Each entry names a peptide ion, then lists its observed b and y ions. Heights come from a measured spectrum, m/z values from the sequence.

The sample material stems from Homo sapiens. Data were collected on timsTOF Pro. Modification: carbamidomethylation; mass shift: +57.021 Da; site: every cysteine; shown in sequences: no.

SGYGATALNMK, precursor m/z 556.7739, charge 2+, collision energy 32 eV
278.153/0.45 [y2]
392.196/0.45 [y3]
505.280/0.47 [y4]
576.317/0.73 [y5]
677.365/0.24 [y6]
721.352/0.42 [b8]
748.402/0.32 [y7]
805.424/1.00 [y8]

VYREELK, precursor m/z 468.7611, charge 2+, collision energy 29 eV
260.197/0.21 [y2]
389.239/0.07 [y3]
419.240/0.21 [b3]
518.282/0.09 [y4]
548.283/0.24 [b4]
674.383/0.41 [y5]
677.325/1.00 [b5]
790.409/0.13 [b6]
837.446/0.29 [y6]

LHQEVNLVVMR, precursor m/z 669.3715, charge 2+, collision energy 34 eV
251.150/0.90 [b2]
379.209/0.62 [b3]
405.228/0.49 [y3]
504.296/1.00 [y4]
508.251/0.72 [b4]
617.380/0.39 [y5]
721.363/0.55 [b6]
731.423/0.31 [y6]
830.492/0.69 [y7]
834.447/0.39 [b7]
959.534/0.49 [y8]
1032.584/0.67 [b9]
1087.593/0.97 [y9]
1163.624/0.38 [b10]

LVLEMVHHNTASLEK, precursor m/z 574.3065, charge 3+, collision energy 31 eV
213.160/0.75 [b2]
326.244/0.88 [b3]
476.271/0.62 [y4]
518.762/0.60 [y9++]
537.282/0.52 [b9++]
547.309/0.36 [y5]
568.296/1.00 [y10++]
586.327/0.56 [b5]
633.817/0.51 [y11++]
666.840/0.79 [b12++]
698.338/0.48 [y12++]
754.880/0.97 [y13++]
762.399/0.45 [y7]
804.414/0.76 [y14++]
899.458/0.52 [y8]
1036.517/0.51 [y9]
1135.585/0.59 [y10]

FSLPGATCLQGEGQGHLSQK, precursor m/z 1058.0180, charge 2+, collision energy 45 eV
362.203/0.46 [y3]
475.287/0.55 [y4]
612.346/0.69 [y5]
669.368/1.00 [y6]
797.426/0.30 [y7]
834.381/0.68 [b8]
1040.512/0.68 [y10]
1168.571/0.32 [y11]
1261.588/0.35 [b12]

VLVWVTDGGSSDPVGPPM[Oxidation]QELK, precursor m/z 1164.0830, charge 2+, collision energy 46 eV
498.307/0.67 [b4]
597.376/0.59 [b5]
664.333/0.98 [y5]
761.386/1.00 [y6]
813.451/0.47 [b7]
858.439/0.83 [y7]
915.460/0.95 [y8]
1014.529/0.72 [y9]
1111.582/0.61 [y10]
1216.584/0.79 [b12]
1412.706/0.48 [b14]

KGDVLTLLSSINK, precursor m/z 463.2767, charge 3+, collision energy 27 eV
261.156/0.59 [y2]
301.151/0.49 [b3]
400.219/0.71 [b4]
461.272/0.65 [y4]
513.303/0.30 [b5]
548.304/1.00 [y5]
614.351/0.53 [b6]
661.388/0.53 [y6]
727.435/0.39 [b7]
774.472/0.42 [y7]
875.520/0.29 [y8]

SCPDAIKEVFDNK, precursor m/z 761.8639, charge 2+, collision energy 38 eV
523.251/0.75 [y4]
531.187/0.71 [b5]
622.320/0.92 [y5]
644.271/0.58 [b6]
751.362/0.39 [y6]
879.457/0.50 [y7]
901.408/0.78 [b8]
992.541/0.74 [y8]
1000.477/1.00 [b9]
1063.578/0.57 [y9]
1178.605/0.55 [y10]
1275.658/0.37 [y11]

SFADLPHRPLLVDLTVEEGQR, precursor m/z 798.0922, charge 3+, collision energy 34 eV
421.172/0.54 [b4]
489.242/0.61 [y4]
511.264/0.81 [b9++]
534.256/0.16 [b5]
618.284/0.40 [y5]
624.348/0.56 [b11++]
673.883/0.91 [b12++]
717.353/0.69 [y6]
731.396/0.16 [b13++]
768.367/0.52 [b7]
812.954/0.55 [y14++]
818.400/0.54 [y7]
838.462/0.82 [b15++]
930.010/0.93 [y16++]
931.484/0.61 [y8]
952.517/1.00 [b17++]
986.552/0.79 [y17++]
1044.066/0.77 [y18++]
1045.549/0.21 [b19++]
1046.511/0.16 [y9]
1079.584/0.57 [y19++]
1109.579/0.42 [b20++]
1145.580/0.93 [y10]

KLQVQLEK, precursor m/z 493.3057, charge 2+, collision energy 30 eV
276.155/0.05 [y2]
370.245/0.24 [b3]
389.239/1.00 [y3]
469.313/0.53 [b4]
517.298/0.33 [y4]
597.372/0.50 [b5]
616.366/0.42 [y5]
710.456/0.33 [b6]
744.425/0.45 [y6]
839.499/0.29 [b7]
857.509/0.74 [y7]

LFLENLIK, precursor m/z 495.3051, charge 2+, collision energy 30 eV
260.197/0.31 [y2]
261.160/0.42 [b2]
373.281/0.54 [y3]
487.324/0.21 [y4]
503.286/0.33 [b4]
616.366/0.30 [y5]
617.329/0.26 [b5]
729.451/1.00 [y6]
730.413/0.18 [b6]
876.519/0.53 [y7]

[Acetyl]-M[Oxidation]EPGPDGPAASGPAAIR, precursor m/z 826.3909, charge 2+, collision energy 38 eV
584.352/0.62 [y6]
742.421/0.86 [y8]
910.510/1.00 [y10]
967.532/0.86 [y11]
1082.559/0.38 [y12]
1179.612/0.36 [y13]